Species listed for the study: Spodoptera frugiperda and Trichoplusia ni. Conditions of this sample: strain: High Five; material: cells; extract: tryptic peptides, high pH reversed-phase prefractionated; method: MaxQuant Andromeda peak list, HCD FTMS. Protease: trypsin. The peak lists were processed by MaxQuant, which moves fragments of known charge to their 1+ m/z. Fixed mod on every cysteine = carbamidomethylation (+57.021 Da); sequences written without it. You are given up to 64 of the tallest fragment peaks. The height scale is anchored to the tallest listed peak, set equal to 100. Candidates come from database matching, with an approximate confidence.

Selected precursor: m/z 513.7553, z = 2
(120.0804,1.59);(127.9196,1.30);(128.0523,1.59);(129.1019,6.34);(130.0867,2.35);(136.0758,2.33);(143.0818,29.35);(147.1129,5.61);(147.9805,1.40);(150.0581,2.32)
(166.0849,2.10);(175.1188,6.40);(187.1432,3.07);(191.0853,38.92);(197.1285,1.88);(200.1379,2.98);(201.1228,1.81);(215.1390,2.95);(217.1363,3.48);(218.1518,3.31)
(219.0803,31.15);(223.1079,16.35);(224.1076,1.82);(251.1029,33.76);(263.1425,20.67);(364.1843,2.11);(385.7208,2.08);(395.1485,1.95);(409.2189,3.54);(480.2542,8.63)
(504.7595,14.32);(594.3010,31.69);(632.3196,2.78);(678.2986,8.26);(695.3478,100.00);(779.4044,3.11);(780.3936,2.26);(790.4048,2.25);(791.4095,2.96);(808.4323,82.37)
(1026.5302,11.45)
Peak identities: 175.1188 y(1), 409.2189 y(3), 480.2542 y(4), 594.3010 y(5), 695.3478 y(6), 808.4323 y(7), 219.0803 b(2), 791.4095 y(7)-17, 191.0853 a(2), 187.1432 internal IT-28, 197.1285 internal IT-18, 215.1390 internal IT, 120.0804 immonium F
Plausible peptides:
1) SMITNASFR, 99%
Modified residues: none
Chemical formula: C43H71N13O14S
Intensity explained: 62%
Backbone bonds with an ion: 6 of 8
Precursor neutral mass: 1025.496 Da
Order not shown by the fragments: S1-M2, S7-F8